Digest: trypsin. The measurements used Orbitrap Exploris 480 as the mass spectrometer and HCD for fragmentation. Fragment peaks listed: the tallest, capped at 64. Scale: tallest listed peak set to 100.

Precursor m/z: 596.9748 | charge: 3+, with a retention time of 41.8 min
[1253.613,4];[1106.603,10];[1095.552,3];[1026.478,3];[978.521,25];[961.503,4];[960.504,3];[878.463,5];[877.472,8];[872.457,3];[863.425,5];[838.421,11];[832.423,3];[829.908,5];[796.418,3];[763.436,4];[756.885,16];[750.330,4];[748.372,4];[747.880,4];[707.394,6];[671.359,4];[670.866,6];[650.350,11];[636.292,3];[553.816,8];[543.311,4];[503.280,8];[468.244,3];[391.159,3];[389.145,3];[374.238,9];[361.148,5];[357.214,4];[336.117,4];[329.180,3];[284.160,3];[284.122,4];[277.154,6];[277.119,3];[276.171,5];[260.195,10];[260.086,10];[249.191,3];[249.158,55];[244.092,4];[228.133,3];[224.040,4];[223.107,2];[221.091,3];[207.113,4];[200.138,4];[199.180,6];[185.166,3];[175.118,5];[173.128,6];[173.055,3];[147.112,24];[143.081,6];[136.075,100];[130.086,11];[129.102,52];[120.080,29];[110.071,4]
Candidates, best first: {"LYGDSFKTNLFENIK": "99%"}
Mods: none; Elemental formula: C83H125N19O25; Calculated mass: 1787.9094 Da; Precursor error: -3.8 ppm; Matched intensity: 81%; Backbone bonds with an ion: 12 of 14; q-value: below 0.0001; Residues whose order the peaks leave open: G3-D4, S5-F6
Peak labels: immonium Y at 136.075, a2 at 249.158, y1-H2O at 129.102, immonium F at 120.080, y8 at 978.521, y1 at 147.112, y13^2+ at 756.885, y14^2+ at 838.421, y1-NH3 at 130.086, y5 at 650.350, y9 at 1106.603, internal GDS at 260.086, y2 at 260.195, y3 at 374.238, y4 at 503.280, y9^2+ at 553.816, y7 at 877.472, y11^2+ at 670.866, b2 at 277.154, internal FK at 276.171, y14-NH3^2+ at 829.908, y13-NH3^2+ at 748.372, y6 at 763.436, y8-NH3 at 961.503, y13-H2O^2+ at 747.880, internal YGD at 336.117, internal NL-CO at 200.138, y3-NH3 at 357.214, internal EN at 244.092, internal YG at 221.091, internal FEN at 391.159, y8-H2O at 960.504, b9 at 1026.478, internal GD at 173.055, internal TNL at 329.180, internal FE at 277.119, internal NL at 228.133